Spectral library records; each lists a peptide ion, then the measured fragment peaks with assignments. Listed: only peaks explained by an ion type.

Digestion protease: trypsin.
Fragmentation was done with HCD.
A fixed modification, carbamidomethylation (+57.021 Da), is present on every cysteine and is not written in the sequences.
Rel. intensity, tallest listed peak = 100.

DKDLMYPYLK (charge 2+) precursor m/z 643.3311
* 136.076 43 = Imm-Y
* 147.113 57 = y1
* 201.124 11 = internal DL-CO
* 226.119 47 = b2-H2O
* 229.121 10 = internal DL
* 233.129 10 = internal YP-CO
* 244.129 33 = b2
* 260.198 35 = y2
* 261.123 23 = internal YP
* 341.148 22 = b3-H2O
* 359.157 34 = b3
* 374.207 13 = internal PYL
* 423.260 10 = y3
* 472.241 9 = b4
* 520.314 100 = y4
* 683.378 34 = y5
* 766.346 16 = b6
* 814.418 33 = y6
* 927.503 27 = y7
* 1042.527 60 = y8
Confidence: 0.99